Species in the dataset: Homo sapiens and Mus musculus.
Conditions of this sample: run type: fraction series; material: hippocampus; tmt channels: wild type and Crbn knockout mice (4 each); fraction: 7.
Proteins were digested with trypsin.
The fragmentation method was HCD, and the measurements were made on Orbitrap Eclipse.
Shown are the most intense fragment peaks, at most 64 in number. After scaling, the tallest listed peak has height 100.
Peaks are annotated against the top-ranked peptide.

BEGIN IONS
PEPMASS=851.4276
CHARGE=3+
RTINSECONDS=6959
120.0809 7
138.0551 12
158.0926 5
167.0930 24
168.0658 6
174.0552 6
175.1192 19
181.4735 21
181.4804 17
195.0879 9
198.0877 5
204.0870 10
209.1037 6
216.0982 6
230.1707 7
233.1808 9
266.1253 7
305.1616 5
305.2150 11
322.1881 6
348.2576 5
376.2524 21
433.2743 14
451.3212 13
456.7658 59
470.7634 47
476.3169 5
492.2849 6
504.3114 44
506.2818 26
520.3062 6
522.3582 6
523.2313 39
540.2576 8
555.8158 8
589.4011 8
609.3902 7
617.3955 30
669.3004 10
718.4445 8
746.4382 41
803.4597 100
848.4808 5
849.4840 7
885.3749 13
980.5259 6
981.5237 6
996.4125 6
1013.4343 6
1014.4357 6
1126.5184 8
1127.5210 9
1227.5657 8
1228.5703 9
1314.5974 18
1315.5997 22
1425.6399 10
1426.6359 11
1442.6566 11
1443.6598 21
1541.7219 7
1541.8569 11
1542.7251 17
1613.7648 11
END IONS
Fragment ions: 175.12 y1 | 322.19 y2 | 540.26 y3 | 669.30 y4 | 885.37 y6 | 1013.43 y7 | 1126.52 y8 | 1227.57 y9 | 1314.60 y10 | 1442.66 y11 | 1541.72 y12 | 376.25 b1 | 504.31 b2 | 617.40 b3 | 746.44 b4 | 803.46 b5 | 470.76 b6++ | 506.28 b7++ | 555.82 b8++ | 158.09 y1-NH3 | 305.16 y2-NH3 | 523.23 y3-NH3 | 996.41 y7-NH3 | 1425.64 y11-NH3 | 348.26 a1 | 476.32 a2 | 589.40 a3 | 718.44 a4 | 167.09 int. GH-CO | 195.09 int. GH | 198.09 int. QS-H2O | 209.10 int. HA | 216.10 int. QS | 266.13 int. GHA | 120.08 immonium F | 305.22 whole tag | 1014.44 y7 13C | 1127.52 y8 13C | 1228.57 y9 13C | 1315.60 y10 13C | 1426.64 y11-NH3 13C
Putative peptide: [+304.2071]-AQLEGHAVQSTLQSEEW[+31.9898]FR
Est. probability: 90%
Mods: a TMTpro tag on the N-terminus and dioxidation on W17
Chemical formula: C105[13C]7H171N29[15N]2O37
Monoisotopic mass: 2551.2628 Da
Stretches of unproven order: S14-E15